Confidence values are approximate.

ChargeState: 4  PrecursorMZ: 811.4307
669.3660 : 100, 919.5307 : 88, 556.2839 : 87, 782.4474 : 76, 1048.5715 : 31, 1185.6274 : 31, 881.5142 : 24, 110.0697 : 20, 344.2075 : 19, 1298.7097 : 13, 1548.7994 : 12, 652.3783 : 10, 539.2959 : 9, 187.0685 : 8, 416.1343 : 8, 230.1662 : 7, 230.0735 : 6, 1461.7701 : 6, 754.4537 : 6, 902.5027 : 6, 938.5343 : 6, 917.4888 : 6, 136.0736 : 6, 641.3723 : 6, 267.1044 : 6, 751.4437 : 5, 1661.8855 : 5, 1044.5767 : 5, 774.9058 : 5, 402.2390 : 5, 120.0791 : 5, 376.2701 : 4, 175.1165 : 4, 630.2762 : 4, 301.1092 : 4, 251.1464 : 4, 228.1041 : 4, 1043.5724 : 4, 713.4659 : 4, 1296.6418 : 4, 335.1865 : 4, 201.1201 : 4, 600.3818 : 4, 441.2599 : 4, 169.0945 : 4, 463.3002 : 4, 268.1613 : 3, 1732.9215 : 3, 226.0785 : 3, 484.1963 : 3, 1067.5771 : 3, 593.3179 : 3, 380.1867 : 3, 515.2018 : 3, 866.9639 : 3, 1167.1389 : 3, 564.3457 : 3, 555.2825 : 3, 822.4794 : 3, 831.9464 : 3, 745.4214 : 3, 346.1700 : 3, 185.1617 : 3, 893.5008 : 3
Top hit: [TMT6plex]-NPDILVGENDLTALSYLHEPAVLHNLR (99%)
Mods: a TMT 6/10/11-plex tag on the N-terminus; Chemical formula: C142[13C]4H233N38[15N]O44; Precursor mass error: -11.1 ppm; Explained intensity: 90%; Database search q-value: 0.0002; Neutral mass: 3241.694 Da; Order not shown by the fragments: N9-D10, N25-L26
What each peak is:
175.1165,y1 +R
402.2390,y3 +NL
539.2959,y4 +H
652.3783,y5 +L
751.4437,y6 +V
822.4794,y7 +A
919.5307,y8 +P
1048.5715,y9 +E
1185.6274,y10 +H
593.3179,y10^2+
1298.7097,y11 +L
1461.7701,y12 +Y
1548.7994,y13 +S
774.9058,y13^2+
1661.8855,y14 +L
1732.9215,y15 +A
866.9639,y15^2+
917.4888,y16^2+ +T
344.2075,b1 +[TMT6plex]-N
441.2599,b2 +P
556.2839,b3 +D
669.3660,b4 +I
782.4474,b5 +L
881.5142,b6 +V
938.5343,b7 +G
1067.5771,b8 +E
1296.6418,b10 +ND
902.5027,y8-NH3
641.3723,a4
754.4537,a5
169.0945,internal-PA
187.0685,internal-GE
201.1201,internal-LS
230.0735,internal-ND
251.1464,internal-LH
267.1044,internal-HE
268.1613,internal-PAV
301.1092,internal-GEN
380.1867,internal-LHE
416.1343,internal-GEND
110.0697,imm(H)
136.0736,imm(Y)
230.1662,intact tag

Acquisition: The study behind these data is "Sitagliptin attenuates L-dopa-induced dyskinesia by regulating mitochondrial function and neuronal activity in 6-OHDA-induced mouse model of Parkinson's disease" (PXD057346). The origin of the sample is Mus musculus. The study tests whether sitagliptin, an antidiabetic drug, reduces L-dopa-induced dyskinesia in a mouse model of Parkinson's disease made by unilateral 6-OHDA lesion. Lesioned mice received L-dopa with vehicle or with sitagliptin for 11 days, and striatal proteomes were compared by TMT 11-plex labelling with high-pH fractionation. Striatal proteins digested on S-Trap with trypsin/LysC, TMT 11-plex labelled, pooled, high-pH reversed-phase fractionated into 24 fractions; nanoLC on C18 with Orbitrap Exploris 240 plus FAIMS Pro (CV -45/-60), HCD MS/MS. Sample conditions: run type: fraction series; material: striatum; mixed conditions: vehicle + L-dopa and sitagliptin + L-dopa; fraction: fraction 03. Digestion protease: trypsin. Acquired on Orbitrap Exploris 240 with HCD.